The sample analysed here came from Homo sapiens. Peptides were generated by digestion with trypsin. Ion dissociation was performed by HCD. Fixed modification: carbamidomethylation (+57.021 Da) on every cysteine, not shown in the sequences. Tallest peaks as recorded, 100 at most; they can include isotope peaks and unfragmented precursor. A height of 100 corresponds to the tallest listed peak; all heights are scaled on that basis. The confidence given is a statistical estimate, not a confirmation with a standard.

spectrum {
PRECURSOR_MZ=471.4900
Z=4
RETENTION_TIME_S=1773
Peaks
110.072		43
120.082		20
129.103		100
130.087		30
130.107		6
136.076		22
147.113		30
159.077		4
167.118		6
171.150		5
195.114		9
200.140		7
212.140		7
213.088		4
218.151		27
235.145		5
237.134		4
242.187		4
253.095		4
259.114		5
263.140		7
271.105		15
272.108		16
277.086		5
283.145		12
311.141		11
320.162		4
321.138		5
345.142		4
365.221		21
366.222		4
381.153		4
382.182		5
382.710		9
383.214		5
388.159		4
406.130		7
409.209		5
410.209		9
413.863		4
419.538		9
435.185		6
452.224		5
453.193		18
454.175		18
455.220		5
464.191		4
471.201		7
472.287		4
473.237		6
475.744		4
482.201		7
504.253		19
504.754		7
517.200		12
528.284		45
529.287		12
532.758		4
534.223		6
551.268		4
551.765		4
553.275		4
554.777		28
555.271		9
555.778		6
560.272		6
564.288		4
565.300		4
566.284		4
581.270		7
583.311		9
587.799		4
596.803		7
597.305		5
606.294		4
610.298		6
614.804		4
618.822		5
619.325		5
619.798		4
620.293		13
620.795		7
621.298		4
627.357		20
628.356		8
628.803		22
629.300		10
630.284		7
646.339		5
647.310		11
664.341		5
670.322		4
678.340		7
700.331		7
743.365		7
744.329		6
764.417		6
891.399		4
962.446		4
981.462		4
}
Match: KM[Oxidation]EELKTGGEHVYFAK
Posterior probability: 99%
Close rivals: none in contention
Modifications: oxidation on M2
Molecular formula: C84H131N21O26S
Calculated mass: 1881.9295 Da
Mass error: +0.7 ppm
Matched intensity: 72%
Backbone bonds with an ion: 11 of 15
Protein: THO complex subunit 1 (THOC1, Q96FV9)
Protein positions: 285-300
Organism: Homo sapiens
Measured neutral mass: 1881.931 Da
Peak labels:
y1-H2O 129.103
y4 528.284
Imm-H 110.072
y1-NH3 130.087
y1 147.113
y10++ 554.777
y2 218.151
Imm-Y 136.076
b11++ 628.803
y3 365.221
y5 627.357
Imm-F 120.082
y9++ 504.253
b11-NH3++ 620.293
y4 isotope 529.287
b4-NH3 517.200
int(YF-CO) 283.145
b5 647.310
int(YF) 311.141
b11++ isotope 629.300
b5-CH4SO 583.311
b11+++ 419.538
y6++ 382.710
int(VYF) 410.209
y5 isotope 628.356
int(VY) 263.140
int(M[Oxidation]EE) 406.130
y9++ isotope 504.754
b2-CH4SO 212.140
b12++ 678.340
b5-NH3 630.284
b11-NH3++ isotope 620.795
y2-H2O 200.140
b4 534.223
b10++ 560.272
y6 764.417
y1-H2O isotope 130.107
int(VY-CO) 235.145
y6++ isotope 383.214
y11++ 618.822
int(M[Oxidation]E) 277.086
y11++ isotope 619.325
b2-NH3 259.114
b10-NH3++ 551.765
int(GGEH) 381.153
int(TGGE) 345.142
b3-NH3 388.159
b11-NH3++ 2nd isotope 621.298
b10-H2O++ 551.268
int(HV) 237.134
y8++ 475.744
b11-H2O++ 619.798
int(TG) 159.077
int(LK) 242.187
y3 isotope 366.222